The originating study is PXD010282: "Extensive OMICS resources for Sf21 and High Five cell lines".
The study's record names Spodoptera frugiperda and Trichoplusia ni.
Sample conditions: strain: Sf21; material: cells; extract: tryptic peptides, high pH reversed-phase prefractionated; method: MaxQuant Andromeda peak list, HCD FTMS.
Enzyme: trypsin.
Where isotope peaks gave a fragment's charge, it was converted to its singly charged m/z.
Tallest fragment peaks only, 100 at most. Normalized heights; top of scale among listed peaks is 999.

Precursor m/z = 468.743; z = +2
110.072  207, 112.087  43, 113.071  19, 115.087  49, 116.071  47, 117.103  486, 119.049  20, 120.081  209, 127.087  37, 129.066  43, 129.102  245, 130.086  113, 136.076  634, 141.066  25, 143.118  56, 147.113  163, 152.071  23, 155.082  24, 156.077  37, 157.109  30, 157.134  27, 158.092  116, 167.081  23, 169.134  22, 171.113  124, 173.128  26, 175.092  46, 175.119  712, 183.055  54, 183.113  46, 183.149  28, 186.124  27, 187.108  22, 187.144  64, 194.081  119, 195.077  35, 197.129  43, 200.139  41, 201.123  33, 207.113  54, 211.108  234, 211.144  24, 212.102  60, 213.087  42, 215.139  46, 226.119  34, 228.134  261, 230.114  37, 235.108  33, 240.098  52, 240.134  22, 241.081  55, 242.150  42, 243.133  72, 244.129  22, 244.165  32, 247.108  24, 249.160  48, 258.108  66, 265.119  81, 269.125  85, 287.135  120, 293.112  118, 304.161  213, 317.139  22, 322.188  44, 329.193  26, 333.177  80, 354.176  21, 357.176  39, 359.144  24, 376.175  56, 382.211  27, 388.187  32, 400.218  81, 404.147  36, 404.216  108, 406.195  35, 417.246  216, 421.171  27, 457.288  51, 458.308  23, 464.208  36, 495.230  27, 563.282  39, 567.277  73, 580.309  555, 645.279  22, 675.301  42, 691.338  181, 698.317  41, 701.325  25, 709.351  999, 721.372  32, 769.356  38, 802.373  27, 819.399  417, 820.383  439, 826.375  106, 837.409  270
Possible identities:
1) VQEYLER [very strong, 99%]
Modifications: none; Elemental formula: C41H65N11O14; Theoretical neutral mass: 935.4712 Da; Measured neutral mass: 935.471 Da; Residues whose order the peaks leave open: none
Peaks accounted for:
  112.087 imm(R-17)
  136.076 imm(Y)
  157.109 y1-18
  158.092 y1-17
  175.119 y1
  200.139 a2
  211.108 b2-17
  215.139 internal-LE-28
  228.134 b2
  230.114 internal-QE-28
  240.098 internal-QE-18
  243.133 internal-LE
  258.108 internal-QE
  265.119 internal-EY-28
  287.135 y2-17
  293.112 internal-EY
  304.161 y2
  357.176 b3
  388.187 internal-EYL-18
  400.218 y3-17
  406.195 internal-EYL
  417.246 y3
  421.171 internal-QEY
  563.282 y4-17
  580.309 y4
  691.338 y5-18
  709.351 y5
  819.399 y6-18
  820.383 y6-17
  837.409 y6